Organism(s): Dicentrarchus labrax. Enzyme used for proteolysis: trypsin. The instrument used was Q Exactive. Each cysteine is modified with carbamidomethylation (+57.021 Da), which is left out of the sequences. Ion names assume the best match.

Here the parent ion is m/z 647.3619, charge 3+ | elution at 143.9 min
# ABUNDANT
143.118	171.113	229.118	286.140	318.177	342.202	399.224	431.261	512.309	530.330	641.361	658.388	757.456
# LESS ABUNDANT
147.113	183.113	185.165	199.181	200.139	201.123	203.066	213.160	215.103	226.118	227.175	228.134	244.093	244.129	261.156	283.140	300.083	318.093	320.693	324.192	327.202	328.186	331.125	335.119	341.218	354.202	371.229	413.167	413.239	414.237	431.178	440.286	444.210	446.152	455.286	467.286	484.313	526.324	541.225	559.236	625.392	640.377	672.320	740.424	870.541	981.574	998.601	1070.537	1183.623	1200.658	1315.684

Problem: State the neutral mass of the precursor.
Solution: Mass (neutral) 1939.064 Da, computed as (m/z − 1.00728) × 3.

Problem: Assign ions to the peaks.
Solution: a2 143.118, y1 147.113, b2 171.113, int(IV-CO) 185.165, int(LL-CO) 199.181, int(VQ-CO) 200.139, int(DL-CO) 201.123, int(DS) 203.066, int(IV) 213.160, int(VD) 215.103, int(LL) 227.175, int(VQ) 228.134, int(DL) 229.118, int(DQ) 244.093, y2-NH3 244.129, y2 261.156, b3 286.140, int(DSD-H2O) 300.083, int(DSD) 318.093, y3 318.177, int(VQV) 327.202, int(VDL) 328.186, int(SDQ) 331.125, int(QIV) 341.218, int(DLL) 342.202, a4 371.229, b4 399.224, y4-NH3 414.237, int(LDSD) 431.178, y4 431.261, int(IVQV) 440.286, int(SDQI) 444.210, int(DSDQ) 446.152, int(DLLL) 455.286, a5 484.313, b5 512.309, y5 530.330, b6 625.392, prec-H2O(3+) 641.361, y6 658.388, b7 740.424, y7 757.456, y8 870.541, y9-NH3 981.574, y9 998.601, b10 1070.537, b11 1183.623, y11 1200.658, y12 1315.684

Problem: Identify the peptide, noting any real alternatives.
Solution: AVDLLLDSDQIVQVLGNK (confidence 0.99)

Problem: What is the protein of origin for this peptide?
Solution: Peroxiredoxin-5 (A0A8C4I463), residues 135 to 152 (other genes whose proteins hold it: 2).

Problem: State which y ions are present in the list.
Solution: y1, y2, y3, y4, y5, y6, y7, y8, y9, y11 and y12.

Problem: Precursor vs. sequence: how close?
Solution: The m/z should be 647.3615 in theory, so the error is +0.7 ppm.